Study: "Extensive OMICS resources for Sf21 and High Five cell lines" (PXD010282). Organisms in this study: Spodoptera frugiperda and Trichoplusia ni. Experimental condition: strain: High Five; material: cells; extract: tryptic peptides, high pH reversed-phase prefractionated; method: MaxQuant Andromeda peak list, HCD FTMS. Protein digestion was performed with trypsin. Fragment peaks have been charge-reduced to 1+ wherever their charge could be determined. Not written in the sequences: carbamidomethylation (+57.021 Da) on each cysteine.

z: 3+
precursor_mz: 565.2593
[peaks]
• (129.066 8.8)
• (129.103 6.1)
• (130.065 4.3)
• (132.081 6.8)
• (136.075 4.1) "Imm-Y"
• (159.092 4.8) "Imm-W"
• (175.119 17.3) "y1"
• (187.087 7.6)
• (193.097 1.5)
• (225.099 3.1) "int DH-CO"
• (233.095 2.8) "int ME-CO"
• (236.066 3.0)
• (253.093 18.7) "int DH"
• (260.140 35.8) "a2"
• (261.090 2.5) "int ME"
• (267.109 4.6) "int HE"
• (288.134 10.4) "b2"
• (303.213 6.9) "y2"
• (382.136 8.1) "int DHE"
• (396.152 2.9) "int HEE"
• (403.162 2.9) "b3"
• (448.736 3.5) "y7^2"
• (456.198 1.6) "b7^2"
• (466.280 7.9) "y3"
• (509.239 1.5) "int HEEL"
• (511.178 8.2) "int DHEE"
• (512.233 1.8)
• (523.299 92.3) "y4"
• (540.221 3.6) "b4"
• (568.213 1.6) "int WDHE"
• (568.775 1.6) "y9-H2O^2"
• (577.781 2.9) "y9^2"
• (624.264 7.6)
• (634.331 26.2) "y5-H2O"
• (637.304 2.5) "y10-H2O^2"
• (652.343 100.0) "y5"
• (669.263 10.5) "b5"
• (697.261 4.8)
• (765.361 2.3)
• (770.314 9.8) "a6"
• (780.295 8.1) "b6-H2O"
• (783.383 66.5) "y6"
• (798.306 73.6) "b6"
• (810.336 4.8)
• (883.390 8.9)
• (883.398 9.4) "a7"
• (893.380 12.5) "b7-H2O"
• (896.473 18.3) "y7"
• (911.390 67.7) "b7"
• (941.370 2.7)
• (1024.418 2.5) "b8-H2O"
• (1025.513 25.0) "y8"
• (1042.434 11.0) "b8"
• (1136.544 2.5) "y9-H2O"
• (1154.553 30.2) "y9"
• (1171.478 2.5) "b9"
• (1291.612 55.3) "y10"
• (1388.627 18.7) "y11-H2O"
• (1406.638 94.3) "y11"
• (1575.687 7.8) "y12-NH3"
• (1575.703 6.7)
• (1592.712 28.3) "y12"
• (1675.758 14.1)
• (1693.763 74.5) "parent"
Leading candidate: TWDHEELMEGYKR
Confidence in the match: 99%
Other contenders: none in contention
Theoretical neutral mass: 1692.7566 Da
Precursor error: -0.3 ppm
Intensity explained: 92%
Bond coverage: 12 of 12
Observed mass: 1692.756 Da
Order taken from the database: none